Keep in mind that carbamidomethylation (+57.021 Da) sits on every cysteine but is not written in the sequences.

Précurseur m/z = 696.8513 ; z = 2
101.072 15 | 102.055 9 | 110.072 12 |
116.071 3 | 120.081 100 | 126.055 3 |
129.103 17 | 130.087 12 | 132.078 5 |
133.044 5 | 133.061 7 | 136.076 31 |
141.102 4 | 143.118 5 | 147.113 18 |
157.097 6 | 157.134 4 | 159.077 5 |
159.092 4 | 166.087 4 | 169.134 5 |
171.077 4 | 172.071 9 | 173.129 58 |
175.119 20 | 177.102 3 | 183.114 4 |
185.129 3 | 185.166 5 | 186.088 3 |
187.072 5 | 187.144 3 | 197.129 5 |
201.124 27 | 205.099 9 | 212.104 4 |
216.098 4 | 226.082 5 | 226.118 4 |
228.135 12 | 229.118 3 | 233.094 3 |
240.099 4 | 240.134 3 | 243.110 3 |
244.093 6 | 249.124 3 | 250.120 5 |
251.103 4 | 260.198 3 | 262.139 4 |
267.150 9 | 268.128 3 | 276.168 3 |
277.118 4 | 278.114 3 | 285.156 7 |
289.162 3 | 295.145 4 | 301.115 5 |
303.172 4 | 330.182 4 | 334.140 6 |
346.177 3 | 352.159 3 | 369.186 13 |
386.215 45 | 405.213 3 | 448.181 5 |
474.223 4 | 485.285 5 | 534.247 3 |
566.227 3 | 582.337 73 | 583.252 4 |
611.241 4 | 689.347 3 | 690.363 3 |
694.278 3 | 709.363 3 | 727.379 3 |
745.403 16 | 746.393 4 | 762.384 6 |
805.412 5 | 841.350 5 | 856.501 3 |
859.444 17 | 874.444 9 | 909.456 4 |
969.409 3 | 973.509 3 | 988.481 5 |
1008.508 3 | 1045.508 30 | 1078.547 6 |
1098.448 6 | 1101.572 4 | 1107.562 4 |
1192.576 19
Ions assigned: y1+ +R = 175.119 | y2+ +N = 289.162 | y3+ +P = 386.215 | y4+ +V = 485.285 | y5+ +P = 582.337 | y6+ +Y = 745.403 | y7+ +N = 859.444 | y8+ +E = 988.481 | y9+ +G = 1045.508 | y10+ +F = 1192.576 | b2+ +SL = 201.124 | b4+ +FG = 405.213 | y3-NH3+ = 369.186 | b2-H2O+ = 183.114 | b3-H2O+ = 330.182 | a2+ = 173.129 | int GE-CO = 159.077 | int PV-CO = 169.134 | int FG-CO = 177.102 | int GE = 187.072 | int PV = 197.129 | int FG = 205.099 | int PN = 212.104 | int EN-CO = 216.098 | int EN-H2O = 226.082 | int EN = 244.093 | int NY-CO = 250.120 | int NY = 278.114 | int GEN = 301.115 | int FGE = 334.140 | int FGEN = 448.181 | immonium E = 102.055 | immonium F = 120.081 | immonium Y = 136.076
Possible identities:
#1 SLFGENYPVPNR | 99%
PTMs: none
Molecular formula: C63H93N17O19
Calculated monoisotopic mass: 1391.6834 Da
Error: +3.4 ppm
Matched intensity: 63%
Cleavages seen: 10 of 11
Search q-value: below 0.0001
Stretches of unproven order: S1-L2

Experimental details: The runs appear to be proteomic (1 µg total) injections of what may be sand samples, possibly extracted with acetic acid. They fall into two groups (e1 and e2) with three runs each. Enzyme used for proteolysis: trypsin. Peptide fragmentation: HCD.